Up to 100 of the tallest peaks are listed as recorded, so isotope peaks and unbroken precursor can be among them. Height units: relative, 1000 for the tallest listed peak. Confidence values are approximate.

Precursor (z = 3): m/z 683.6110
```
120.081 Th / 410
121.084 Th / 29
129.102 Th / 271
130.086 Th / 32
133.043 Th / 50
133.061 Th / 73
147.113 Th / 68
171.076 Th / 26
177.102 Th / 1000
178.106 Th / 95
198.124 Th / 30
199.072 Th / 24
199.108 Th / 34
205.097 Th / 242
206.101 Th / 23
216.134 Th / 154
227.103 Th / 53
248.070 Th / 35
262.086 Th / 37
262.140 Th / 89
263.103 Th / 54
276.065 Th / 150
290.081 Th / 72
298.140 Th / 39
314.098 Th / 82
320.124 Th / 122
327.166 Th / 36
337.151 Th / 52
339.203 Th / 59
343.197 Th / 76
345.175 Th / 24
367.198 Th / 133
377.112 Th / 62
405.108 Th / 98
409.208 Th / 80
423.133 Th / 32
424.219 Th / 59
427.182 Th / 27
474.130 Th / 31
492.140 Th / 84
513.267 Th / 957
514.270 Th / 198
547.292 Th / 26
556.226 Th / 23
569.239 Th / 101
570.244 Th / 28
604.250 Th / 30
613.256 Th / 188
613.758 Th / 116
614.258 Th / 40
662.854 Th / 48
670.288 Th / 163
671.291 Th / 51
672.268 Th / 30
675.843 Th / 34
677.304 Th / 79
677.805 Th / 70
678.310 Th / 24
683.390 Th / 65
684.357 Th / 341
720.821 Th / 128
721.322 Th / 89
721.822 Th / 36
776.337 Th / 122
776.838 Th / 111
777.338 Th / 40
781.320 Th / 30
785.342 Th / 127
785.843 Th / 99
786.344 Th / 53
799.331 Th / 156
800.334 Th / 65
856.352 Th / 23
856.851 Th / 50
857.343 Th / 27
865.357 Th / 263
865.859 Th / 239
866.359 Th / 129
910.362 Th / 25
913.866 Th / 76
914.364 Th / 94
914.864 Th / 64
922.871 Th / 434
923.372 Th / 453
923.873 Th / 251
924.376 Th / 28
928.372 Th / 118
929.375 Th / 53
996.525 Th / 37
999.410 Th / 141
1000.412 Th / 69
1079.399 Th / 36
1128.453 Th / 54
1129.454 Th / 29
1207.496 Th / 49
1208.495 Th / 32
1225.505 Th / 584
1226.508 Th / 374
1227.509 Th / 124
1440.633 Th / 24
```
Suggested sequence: GFN(deam)C(cam)ESKPEAEETC(cam)FDK
Probability correct: 99%
Formula: C85H125N21O34S2; Calculated monoisotopic mass: 2047.8139 Da; Precursor mass error: -1.3 ppm; Protein's organism: Homo sapiens; Residues the ladder does not order: G1-F2
Ions assigned: 120.081 is imm(F), 121.084 is imm(F)+i, 129.102 is y(1)-H2O, 130.086 is y(1)-NH3, 133.043 is imm(C(cam)), 147.113 is y(1), 177.102 is a(2), 178.106 is a(2)+i, 198.124 is internal-SK-H2O, 199.108 is internal-PE-CO, 205.097 is b(2), 206.101 is b(2)+i, 216.134 is internal-SK, 227.103 is internal-PE, 248.070 is internal-N(deam)C(cam)-CO, 262.086 is internal-TC(cam), 262.140 is y(2), 263.103 is internal-FN(deam), 276.065 is internal-N(deam)C(cam), 290.081 is internal-C(cam)E, 298.140 is internal-PEA, 320.124 is b(3), 327.166 is internal-ESK-H2O, 345.175 is internal-ESK, 377.112 is internal-C(cam)ES, 405.108 is internal-N(deam)C(cam)E, 409.208 is y(3), 423.133 is internal-FN(deam)C(cam), 427.182 is internal-PEAE, 492.140 is internal-N(deam)C(cam)ES, 556.226 is internal-PEAEE, 569.239 is y(4), 570.244 is y(4)+i, 604.250 is y(10)-H2O(2+), 613.256 is y(10)(2+), 613.758 is y(10)(2+)+i, 614.258 is y(10)(2+)+2i, 670.288 is y(5), 671.291 is y(5)+i, 677.304 is y(11)(2+), 677.805 is y(11)(2+)+i, 678.310 is y(11)(2+)+2i, 720.821 is y(12)(2+), 721.322 is y(12)(2+)+i, 721.822 is y(12)(2+)+2i, 776.337 is y(13)-H2O(2+), 776.838 is y(13)-H2O(2+)+i, 777.338 is y(13)-H2O(2+)+2i, 781.320 is y(6)-H2O, 785.342 is y(13)(2+), 785.843 is y(13)(2+)+i, 786.344 is y(13)(2+)+2i, 799.331 is y(6), 800.334 is y(6)+i, 856.352 is y(14)-H2O(2+), 856.851 is y(14)-NH3(2+), 865.357 is y(14)(2+), 865.859 is y(14)(2+)+i, 866.359 is y(14)(2+)+2i, 910.362 is y(7)-H2O, 913.866 is y(15)-H2O(2+), 914.364 is y(15)-NH3(2+), 914.864 is y(15)-NH3(2+)+i, 922.871 is y(15)(2+), 923.372 is y(15)(2+)+i, 923.873 is y(15)(2+)+2i, 924.376 is y(15)(2+)+3i, 928.372 is y(7), 929.375 is y(7)+i, 999.410 is y(8), 1000.412 is y(8)+i, 1128.453 is y(9), 1129.454 is y(9)+i, 1207.496 is y(10)-H2O, 1208.495 is y(10)-H2O+i, 1225.505 is y(10), 1226.508 is y(10)+i, 1227.509 is y(10)+2i, 1440.633 is y(12)

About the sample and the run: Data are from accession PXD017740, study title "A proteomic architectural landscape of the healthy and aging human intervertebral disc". This sample is of Homo sapiens origin. Conditions of this sample: material: intervertebral disc; extract: 4M guanidine hydrochloride extract, tryptic peptides; fraction: high pH reversed-phase fraction 2. Digestion protease: trypsin. MS instrument: Orbitrap Fusion Lumos | fragmentation: HCD.